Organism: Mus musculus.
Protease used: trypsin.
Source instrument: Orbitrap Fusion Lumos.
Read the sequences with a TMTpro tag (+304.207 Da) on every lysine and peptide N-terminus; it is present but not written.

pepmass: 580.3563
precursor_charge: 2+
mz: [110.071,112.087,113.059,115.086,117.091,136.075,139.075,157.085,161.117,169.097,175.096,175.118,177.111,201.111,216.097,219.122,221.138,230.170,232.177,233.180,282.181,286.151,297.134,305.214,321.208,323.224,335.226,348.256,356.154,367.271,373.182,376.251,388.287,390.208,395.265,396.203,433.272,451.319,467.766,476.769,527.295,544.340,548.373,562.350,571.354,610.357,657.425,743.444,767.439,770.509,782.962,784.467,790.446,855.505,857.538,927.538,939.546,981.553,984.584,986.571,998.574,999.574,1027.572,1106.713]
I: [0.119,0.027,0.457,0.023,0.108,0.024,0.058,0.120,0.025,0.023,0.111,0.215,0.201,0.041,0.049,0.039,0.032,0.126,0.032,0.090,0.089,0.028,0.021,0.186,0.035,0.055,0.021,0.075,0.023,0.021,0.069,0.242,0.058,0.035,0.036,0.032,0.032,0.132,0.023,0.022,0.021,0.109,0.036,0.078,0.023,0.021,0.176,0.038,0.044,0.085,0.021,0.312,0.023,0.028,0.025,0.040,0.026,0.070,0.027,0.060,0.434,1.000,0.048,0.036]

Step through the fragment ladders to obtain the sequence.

For precursor m/z 580.3563 and charge 2+: neutral mass 1158.698 Da.

Stepping through the y ions from the C-terminus, beginning from water plus a proton (19.018):
y1 175.118: +156.100 = R
y3 390.208: +215.090 = possibly N + T, or Q + S
y ion 784.467: +394.259 = a gap (residues unknown)
Last y ion to whole peptide (MH+): 375.24 = A with the terminal +304.21

In the b series, reading runs from the N-terminus and begins at a proton (1.007):
b1 376.251: +375.244 = A with the terminal +304.21
b3 544.340: +168.089 = possibly A + P
b4 657.425: +113.085 = L/I
b5 770.509: +113.084 = L/I
b6 857.538: +87.029 = S
From the last b ion up to MH+ less water: 284.16 = possibly Q + R

b 857.538 plus y 175.118 differs from the neutral mass plus two protons by 128.06 = Q

So far the sequence reads A{168.089}LLSQR, with masses in place of the unread parts. L = Leu or Ile.

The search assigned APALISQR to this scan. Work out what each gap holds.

168.089: PA, 168.090 by calculation
Whole peptide: calculated 1158.705 Da, measured 1158.698.

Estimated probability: 90%
Peak identities: [(112.087, "R-NH3 immonium"), (175.118, "y1"), (282.181, "PAL internal"), (286.151, "y2-NH3"), (305.214, "intact tag"), (348.256, "a1"), (373.182, "y3-NH3"), (376.251, "b1"), (390.208, "y3"), (395.265, "PALI internal"), (544.340, "b3"), (571.354, "precursor-H2O++"), (610.357, "PALISQ internal"), (657.425, "b4"), (767.439, "y7-NH3"), (770.509, "b5"), (784.467, "y7"), (857.538, "b6")]